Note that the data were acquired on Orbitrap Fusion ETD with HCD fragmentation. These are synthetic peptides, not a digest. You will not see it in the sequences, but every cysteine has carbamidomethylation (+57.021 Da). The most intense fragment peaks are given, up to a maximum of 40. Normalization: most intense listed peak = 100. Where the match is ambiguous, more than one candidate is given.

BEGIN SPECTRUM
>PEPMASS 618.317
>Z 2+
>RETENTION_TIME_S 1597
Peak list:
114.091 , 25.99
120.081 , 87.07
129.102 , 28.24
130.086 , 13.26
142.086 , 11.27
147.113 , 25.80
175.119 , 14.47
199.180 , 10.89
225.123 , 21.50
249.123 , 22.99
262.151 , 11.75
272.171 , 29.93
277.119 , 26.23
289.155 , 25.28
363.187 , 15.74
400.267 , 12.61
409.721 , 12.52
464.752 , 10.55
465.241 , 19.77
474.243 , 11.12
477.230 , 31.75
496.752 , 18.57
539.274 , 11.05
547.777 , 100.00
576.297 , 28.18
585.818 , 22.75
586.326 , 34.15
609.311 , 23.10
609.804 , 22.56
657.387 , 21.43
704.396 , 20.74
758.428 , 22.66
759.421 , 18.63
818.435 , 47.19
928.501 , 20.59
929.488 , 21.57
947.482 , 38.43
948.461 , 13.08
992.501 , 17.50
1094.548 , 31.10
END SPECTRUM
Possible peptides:
1. [Acetyl]-VFENKVNSEK: 0.75
2. other: 0.25
Observed mass: 1234.619 Da
Labelled peaks:
147.11  y1 +K
363.19  y3 +SE
477.23  y4 +N
576.30  y5 +V
704.40  y6 +K
818.44  y7 +N
409.72  y7(2+)
947.48  y8 +E
474.24  y8(2+)
1094.55  y9 +F
547.78  y9(2+)
142.09  b1 +[Acetyl]-V
289.16  b2 +F
129.10  y1-H2O
130.09  y1-NH3
465.24  y8-H2O(2+)
114.09  a1
609.31  precursor-H2O(2+)
609.80  precursor-NH3(2+)
249.12  int(FE-CO)
277.12  int(FE)
120.08  imm. F